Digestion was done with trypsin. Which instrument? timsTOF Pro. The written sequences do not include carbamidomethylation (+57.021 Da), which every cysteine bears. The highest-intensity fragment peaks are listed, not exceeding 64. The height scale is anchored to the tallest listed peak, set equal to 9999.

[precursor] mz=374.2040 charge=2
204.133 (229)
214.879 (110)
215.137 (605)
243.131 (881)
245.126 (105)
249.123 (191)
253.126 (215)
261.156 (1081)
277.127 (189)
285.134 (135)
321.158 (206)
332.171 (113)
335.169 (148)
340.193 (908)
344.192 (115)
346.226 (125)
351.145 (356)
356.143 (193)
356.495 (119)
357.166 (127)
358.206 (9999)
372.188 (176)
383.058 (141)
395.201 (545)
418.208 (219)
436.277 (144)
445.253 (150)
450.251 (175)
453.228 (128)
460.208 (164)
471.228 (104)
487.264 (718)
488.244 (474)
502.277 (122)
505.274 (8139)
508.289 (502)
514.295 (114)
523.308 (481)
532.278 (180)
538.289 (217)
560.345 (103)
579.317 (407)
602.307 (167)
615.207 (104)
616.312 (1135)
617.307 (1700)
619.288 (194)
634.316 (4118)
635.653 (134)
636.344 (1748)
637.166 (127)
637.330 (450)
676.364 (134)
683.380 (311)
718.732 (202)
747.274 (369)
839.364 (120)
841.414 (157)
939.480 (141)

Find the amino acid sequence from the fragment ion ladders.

In neutral form, the 2+ precursor at m/z 374.2040 has a mass of 746.393 Da.

Here is the y series, read from the C-terminus and starting from water plus a proton (19.018):
y2 204.133: +185.115 = a gap, perhaps G + K
y3 261.156: +57.023 = G
y4 358.206: +97.050 = P
y5 505.274: +147.068 = F
y6 634.316: +129.042 = E
From the last y ion to the intact peptide (MH+): 113.08 = L/I

Result: LEFPG(185.115 Da), incomplete where a mass is shown. L stands for leucine or isoleucine, which have the same mass.

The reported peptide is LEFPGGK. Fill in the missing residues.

- GK: calculated 185.116, observed 185.115
Its calculated mass is 746.396 Da, and the precursor gives 746.393.

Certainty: high, 99%
Peaks accounted for: 358.206 -> y4, 505.274 -> y5, 634.316 -> y6, 261.156 -> y3, 340.193 -> y4-18, 243.131 -> b2, 215.137 -> a2, 488.244 -> y5-17, 204.133 -> y2, 372.188 -> b3-18, 245.126 -> internal FP